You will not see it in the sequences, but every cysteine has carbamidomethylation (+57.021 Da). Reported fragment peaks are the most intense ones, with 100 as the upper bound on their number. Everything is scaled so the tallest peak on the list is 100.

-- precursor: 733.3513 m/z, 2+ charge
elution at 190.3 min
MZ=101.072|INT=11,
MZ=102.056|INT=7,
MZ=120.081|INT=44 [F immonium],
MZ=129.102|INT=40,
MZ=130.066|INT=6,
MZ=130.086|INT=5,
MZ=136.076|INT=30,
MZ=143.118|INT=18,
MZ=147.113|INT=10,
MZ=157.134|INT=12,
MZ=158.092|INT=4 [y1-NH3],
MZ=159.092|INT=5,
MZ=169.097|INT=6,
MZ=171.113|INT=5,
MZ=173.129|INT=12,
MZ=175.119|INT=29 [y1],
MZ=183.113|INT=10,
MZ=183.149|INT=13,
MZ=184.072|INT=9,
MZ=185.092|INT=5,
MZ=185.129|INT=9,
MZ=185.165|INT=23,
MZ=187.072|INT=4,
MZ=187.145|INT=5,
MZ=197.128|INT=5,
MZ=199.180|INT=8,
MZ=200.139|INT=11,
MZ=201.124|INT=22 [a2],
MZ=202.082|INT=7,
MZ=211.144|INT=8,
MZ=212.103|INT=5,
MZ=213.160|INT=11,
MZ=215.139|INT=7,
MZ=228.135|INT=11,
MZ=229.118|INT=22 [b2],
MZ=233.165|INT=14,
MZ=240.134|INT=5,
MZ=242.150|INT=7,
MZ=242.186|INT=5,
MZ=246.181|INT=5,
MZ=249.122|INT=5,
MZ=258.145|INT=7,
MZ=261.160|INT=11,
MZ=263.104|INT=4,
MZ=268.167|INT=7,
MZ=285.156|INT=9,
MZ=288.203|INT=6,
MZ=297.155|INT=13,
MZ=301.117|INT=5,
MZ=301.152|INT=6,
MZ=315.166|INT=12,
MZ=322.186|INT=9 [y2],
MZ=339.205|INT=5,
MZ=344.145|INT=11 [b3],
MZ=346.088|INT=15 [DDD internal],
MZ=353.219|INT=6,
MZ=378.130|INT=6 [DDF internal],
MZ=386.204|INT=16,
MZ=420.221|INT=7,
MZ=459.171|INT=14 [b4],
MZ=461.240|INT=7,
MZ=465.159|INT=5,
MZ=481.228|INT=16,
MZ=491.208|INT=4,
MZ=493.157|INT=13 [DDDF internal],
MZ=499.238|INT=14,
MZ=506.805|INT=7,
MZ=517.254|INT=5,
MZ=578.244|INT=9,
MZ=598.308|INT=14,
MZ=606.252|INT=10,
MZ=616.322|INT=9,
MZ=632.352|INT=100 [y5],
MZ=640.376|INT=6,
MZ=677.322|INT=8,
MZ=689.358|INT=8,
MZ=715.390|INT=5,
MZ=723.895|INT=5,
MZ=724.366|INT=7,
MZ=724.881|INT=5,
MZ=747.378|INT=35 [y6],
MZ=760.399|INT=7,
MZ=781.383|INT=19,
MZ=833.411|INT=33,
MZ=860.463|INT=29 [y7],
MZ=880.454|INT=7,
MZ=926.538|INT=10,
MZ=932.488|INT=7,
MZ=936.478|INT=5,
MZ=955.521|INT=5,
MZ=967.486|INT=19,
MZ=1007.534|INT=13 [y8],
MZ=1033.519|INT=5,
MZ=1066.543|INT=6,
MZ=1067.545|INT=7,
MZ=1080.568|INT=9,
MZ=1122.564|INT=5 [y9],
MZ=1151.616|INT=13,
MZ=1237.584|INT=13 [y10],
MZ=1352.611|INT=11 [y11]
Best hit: IDDDFLDPNVFR, 0.99
Elemental formula: C66H96N16O22
Error: -0.3 ppm
Intensity explained: 34%
Cleavages seen: 9 of 11
Order not fixed by the main ion series: P8-V10

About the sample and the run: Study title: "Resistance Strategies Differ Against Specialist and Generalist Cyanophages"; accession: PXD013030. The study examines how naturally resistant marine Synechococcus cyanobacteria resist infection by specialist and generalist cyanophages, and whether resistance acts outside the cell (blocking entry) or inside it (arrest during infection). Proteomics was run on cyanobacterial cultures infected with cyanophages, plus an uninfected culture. Sample conditions: organism: Synechococcus; treatment: cyanophage infection. Digested with trypsin. Fragment spectra were generated by HCD and measured on Q Exactive.